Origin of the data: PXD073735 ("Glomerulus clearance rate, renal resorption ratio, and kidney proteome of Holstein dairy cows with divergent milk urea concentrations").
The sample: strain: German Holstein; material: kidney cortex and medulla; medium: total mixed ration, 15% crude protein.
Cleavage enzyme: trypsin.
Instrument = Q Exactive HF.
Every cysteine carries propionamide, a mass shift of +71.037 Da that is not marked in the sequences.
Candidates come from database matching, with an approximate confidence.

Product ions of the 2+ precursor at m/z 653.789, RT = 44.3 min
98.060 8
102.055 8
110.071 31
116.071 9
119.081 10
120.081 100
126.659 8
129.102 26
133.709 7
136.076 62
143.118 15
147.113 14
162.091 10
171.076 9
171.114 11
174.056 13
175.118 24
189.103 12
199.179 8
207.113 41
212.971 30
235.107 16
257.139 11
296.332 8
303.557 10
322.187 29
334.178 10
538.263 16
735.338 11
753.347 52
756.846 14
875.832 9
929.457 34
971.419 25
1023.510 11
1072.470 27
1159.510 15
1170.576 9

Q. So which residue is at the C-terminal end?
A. Arginine, R.

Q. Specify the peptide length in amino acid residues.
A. Residue count: 10.

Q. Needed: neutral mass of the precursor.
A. The m/z less the proton mass (1.00728), all multiplied by 2, is 1305.563 Da.

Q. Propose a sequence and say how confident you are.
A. FSTW[+31.9898]TNSEFR (probable, 90%)

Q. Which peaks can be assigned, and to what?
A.
- immonium E, 102.055
- immonium F, 120.081
- y1, 175.118
- a2, 207.113
- b2, 235.107
- y2, 322.187
- y4, 538.263
- y6-18, 735.338
- y6, 753.347
- y7, 971.419
- y8, 1072.470
- y9, 1159.510

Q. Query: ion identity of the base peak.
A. The peak at m/z 120.081 belongs to immonium F, i.e. the immonium ion of phenylalanine.

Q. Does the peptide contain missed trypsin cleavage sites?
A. No missed cleavages.